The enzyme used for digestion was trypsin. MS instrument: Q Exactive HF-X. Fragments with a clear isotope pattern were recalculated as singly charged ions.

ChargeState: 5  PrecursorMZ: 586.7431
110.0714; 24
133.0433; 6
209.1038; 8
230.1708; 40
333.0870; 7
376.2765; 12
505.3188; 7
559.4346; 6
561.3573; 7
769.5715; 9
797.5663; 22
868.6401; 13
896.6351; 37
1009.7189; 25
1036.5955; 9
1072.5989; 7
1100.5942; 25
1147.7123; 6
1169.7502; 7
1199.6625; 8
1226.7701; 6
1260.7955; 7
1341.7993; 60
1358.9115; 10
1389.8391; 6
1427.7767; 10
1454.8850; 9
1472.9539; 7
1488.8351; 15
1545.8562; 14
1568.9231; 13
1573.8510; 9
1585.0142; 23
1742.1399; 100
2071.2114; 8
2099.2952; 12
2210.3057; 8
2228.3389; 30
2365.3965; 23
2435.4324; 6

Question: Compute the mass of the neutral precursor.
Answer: The neutral mass is 2928.679 Da, from (m/z − 1.00728) × 5.

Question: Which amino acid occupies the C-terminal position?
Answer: Lysine, i.e. K.

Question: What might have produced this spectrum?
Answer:
  [+229.1629]-HDM[+15.9949]NK[+229.1629]VLDLELK[+229.1629]GDIEK[+229.1629]: 99%

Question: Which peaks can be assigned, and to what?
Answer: 110.0714 immonium H | 230.1708 tag ion | 376.2765 y1+ | 505.3188 y2+ | 1036.5955 b5-CH4SO+ | 1072.5989 a5+ | 1100.5942 b5+ | 1147.7123 y6+ | 1199.6625 b6+ | 1260.7955 y7+ | 1389.8391 y8+ | 1427.7767 b8+

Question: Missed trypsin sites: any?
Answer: missed=2; after K5 and K12.